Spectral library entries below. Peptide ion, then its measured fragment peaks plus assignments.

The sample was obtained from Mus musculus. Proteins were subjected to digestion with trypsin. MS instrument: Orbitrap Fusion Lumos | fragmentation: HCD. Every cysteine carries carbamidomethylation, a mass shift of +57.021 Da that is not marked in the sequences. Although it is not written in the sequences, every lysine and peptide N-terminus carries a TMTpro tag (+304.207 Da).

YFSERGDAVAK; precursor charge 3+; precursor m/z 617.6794
x:1570.783 abundance:3
x:1569.794 abundance:3
x:1566.778 abundance:5
x:1564.775 abundance:4
x:1538.783 abundance:28
x:1536.776 abundance:20
x:1534.771 abundance:8
x:1530.756 abundance:13
x:1523.777 abundance:4
x:1519.759 abundance:4
x:1465.737 abundance:6
x:1213.584 abundance:5 id:b8-NH3
x:1159.572 abundance:4 id:b7
x:1142.541 abundance:5 id:b7-NH3
x:1003.452 abundance:6
x:1002.439 abundance:6
x:864.508 abundance:7 id:y6
x:861.951 abundance:6
x:861.451 abundance:4
x:860.454 abundance:3
x:847.956 abundance:100
x:847.455 abundance:69
x:846.451 abundance:34
x:845.950 abundance:30
x:839.445 abundance:10
x:838.946 abundance:8
x:838.441 abundance:5
x:837.443 abundance:4
x:831.426 abundance:11 id:b4
x:813.421 abundance:4 id:b4-H2O
x:811.436 abundance:12
x:802.424 abundance:4
x:774.415 abundance:3
x:773.911 abundance:3
x:726.401 abundance:3
x:709.864 abundance:8
x:702.379 abundance:5 id:b3
x:700.864 abundance:4 id:b10++
x:692.462 abundance:16 id:y4
x:665.344 abundance:3 id:b9++
x:621.427 abundance:7 id:y3
x:615.348 abundance:6 id:b2
x:612.023 abundance:5
x:580.289 abundance:24 id:b7++
x:522.357 abundance:22 id:y2
x:510.808 abundance:6 id:y7++
x:494.263 abundance:5 id:b5++
x:468.279 abundance:9 id:b1
x:451.318 abundance:16 id:y1
x:450.339 abundance:3
x:440.284 abundance:3 id:a1
x:401.287 abundance:5
x:388.289 abundance:4
x:323.225 abundance:3
x:305.215 abundance:12 id:intact tag
x:232.177 abundance:4
x:230.170 abundance:18
x:203.149 abundance:14
x:202.154 abundance:12
x:201.143 abundance:5
x:200.147 abundance:3
x:178.258 abundance:8
x:175.119 abundance:4
x:136.076 abundance:3 id:Y immonium
Estimated confidence: 0.99